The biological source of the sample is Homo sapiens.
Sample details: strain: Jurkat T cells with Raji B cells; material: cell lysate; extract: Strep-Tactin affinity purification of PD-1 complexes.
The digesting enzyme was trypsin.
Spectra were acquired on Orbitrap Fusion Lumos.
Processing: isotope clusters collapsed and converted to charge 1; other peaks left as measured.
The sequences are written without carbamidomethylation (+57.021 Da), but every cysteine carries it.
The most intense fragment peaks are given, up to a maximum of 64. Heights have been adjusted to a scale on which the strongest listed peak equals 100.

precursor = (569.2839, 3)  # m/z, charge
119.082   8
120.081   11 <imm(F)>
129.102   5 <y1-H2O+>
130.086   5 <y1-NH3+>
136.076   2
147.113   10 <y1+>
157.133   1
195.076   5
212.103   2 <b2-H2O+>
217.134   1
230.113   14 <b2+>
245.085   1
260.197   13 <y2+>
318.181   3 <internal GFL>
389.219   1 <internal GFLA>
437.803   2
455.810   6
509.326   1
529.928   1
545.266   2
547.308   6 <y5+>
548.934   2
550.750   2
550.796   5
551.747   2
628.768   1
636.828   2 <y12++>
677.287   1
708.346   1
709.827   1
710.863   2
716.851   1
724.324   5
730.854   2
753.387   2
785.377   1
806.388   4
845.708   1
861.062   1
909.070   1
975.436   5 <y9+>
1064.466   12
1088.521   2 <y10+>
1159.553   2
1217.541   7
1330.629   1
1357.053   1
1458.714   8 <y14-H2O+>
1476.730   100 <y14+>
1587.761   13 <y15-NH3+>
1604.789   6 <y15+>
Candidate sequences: {"TQGFLALFSGDTGEIK, carrying a sodium ion in place of a proton (+21.982 Da) at an undetermined site": 0.90}
From protein: RuvB-like 2 (RUVBL2, Q9Y230)
Position in protein: 254-269
Neutral mass: 1704.830 Da